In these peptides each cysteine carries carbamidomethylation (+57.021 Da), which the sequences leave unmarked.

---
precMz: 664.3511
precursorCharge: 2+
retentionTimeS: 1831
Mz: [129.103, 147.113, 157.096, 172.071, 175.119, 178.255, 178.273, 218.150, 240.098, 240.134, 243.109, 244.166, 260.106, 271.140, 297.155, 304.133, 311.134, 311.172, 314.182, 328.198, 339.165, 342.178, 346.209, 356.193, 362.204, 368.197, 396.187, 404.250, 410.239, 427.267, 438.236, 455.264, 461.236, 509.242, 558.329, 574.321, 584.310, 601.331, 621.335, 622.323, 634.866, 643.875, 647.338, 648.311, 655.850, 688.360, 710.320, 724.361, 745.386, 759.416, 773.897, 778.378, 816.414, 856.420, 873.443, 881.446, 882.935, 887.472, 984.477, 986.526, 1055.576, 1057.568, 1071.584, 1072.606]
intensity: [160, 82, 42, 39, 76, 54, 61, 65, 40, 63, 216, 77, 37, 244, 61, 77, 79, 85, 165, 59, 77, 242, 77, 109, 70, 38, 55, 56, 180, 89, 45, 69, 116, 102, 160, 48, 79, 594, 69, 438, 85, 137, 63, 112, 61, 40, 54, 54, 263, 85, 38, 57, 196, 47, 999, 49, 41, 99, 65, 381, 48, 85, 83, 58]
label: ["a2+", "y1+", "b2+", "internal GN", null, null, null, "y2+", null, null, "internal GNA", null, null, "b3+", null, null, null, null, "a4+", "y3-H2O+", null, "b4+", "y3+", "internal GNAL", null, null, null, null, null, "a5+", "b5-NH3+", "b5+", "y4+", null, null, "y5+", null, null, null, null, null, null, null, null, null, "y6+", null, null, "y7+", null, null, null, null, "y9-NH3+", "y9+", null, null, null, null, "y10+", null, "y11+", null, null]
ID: VGNALGAGNIDQAK
Match confidence: near certain
PTMs: none; Theoretical neutral mass: 1326.6892 Da; Mass error: -1.2 ppm; Bonds covered: 11 of 13; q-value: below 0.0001; From protein: Multidrug and toxin extrusion protein 1 (Slc47a1, Q8K0H1); Measured neutral mass: 1326.688 Da; Order not shown by the fragments: V1-G2, G6-A7

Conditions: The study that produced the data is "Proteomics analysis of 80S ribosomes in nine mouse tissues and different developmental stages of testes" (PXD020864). Origin (species): Mus musculus. Experimental condition: material: kidney; time: adult; extract: 80S ribosome (monosome) proteins. enzyme=trypsin. Instrument and fragmentation method: Orbitrap Fusion Lumos, HCD.